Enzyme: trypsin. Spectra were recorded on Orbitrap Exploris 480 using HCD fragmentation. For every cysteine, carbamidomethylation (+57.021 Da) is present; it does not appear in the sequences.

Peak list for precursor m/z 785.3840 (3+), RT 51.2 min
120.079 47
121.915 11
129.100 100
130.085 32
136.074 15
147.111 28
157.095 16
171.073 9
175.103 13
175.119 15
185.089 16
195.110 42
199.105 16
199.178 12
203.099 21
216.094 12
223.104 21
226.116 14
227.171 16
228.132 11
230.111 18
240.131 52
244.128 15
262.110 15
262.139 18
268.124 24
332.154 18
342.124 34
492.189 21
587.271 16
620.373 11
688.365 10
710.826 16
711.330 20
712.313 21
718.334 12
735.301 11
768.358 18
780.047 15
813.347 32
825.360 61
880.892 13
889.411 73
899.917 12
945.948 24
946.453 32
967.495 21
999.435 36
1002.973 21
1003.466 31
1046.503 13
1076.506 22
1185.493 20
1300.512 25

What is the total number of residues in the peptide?
19 amino acid residues.

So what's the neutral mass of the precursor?
From (m/z − 1.00728) × 3 we get 2353.130 Da.

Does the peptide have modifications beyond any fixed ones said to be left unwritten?
No modifications to list.

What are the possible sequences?
* TTFNIKNDFTPEEEEEVRR - firm

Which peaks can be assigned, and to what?
y14++ = 889.411, y13++ = 825.360, imm F = 120.079, y7+ = 946.453, b17-H2O++ = 1003.466, y15++ = 945.948, y17++ = 1076.506, b2+ = 203.099, y16++ = 1002.973, y11++ 13C = 711.330, b3-H2O+ = 332.154, y12++ = 768.358, y11++ = 710.826, b2-H2O+ = 185.089, y1+ = 175.119, y14-NH3++ = 880.892, a2+ = 175.103, y5+ = 688.365

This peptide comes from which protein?
SKP1-like protein 1A (SKP1A, Q39255), residues 135 to 153.